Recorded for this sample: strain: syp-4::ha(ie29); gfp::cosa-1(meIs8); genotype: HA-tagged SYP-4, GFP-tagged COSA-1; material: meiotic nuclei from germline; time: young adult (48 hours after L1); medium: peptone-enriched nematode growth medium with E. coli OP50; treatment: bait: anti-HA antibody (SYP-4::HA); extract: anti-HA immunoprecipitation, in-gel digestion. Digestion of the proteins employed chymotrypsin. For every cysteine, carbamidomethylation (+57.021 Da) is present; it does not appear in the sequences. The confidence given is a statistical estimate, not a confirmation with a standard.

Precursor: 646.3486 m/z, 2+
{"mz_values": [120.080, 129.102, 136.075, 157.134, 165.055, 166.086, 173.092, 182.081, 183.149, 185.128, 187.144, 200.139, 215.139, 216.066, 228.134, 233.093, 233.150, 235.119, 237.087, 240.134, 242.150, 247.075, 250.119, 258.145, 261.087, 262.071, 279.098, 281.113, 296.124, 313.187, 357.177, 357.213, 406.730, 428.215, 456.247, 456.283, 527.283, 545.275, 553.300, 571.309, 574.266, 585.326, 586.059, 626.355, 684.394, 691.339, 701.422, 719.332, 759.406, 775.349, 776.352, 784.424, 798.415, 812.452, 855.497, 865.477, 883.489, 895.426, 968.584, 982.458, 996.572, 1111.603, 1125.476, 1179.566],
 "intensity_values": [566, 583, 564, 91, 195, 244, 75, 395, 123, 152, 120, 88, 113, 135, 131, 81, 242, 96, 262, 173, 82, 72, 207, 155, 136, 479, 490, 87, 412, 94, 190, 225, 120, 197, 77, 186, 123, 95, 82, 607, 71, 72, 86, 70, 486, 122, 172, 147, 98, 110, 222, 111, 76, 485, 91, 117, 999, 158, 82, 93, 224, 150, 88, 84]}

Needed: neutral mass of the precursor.
Take the m/z, subtract 1.00728, multiply what remains by 2, and you get 1290.683 Da.

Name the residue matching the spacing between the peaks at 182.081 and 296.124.
Observed difference: 114.043. Matching residue: asparagine (N). Residue mass: 114.043.

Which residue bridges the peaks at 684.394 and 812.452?
Gap of 128.058 observed, consistent with residue mass 128.059 for glutamine (Q).

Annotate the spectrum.
182.081 → y1
296.124 → y2
258.145 → b2
357.213 → b3
456.283 → b4
571.309 → b5
684.394 → b6
812.452 → b7
406.730 → b7^2+
883.489 → b8
996.572 → b9
279.098 → y2-NH3
240.134 → b2-H2O
553.300 → b5-H2O
865.477 → b8-H2O
855.497 → a8
968.584 → a9
157.134 → AI-CO internal
185.128 → AI internal
200.139 → IN-CO internal
228.134 → IN internal
242.150 → LQ internal
313.187 → LQA internal
357.177 → DLQ internal
428.215 → DLQA internal
456.247 → VDLQ internal
136.075 → Imm-Y

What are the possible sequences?
KEVVDLQAINY
ID confidence: almost certain, 99%

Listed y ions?
y1 and y2.

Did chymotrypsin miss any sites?
1, after L6.

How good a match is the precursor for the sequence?
With a calculated m/z of 646.3483, the error comes to +0.5 ppm.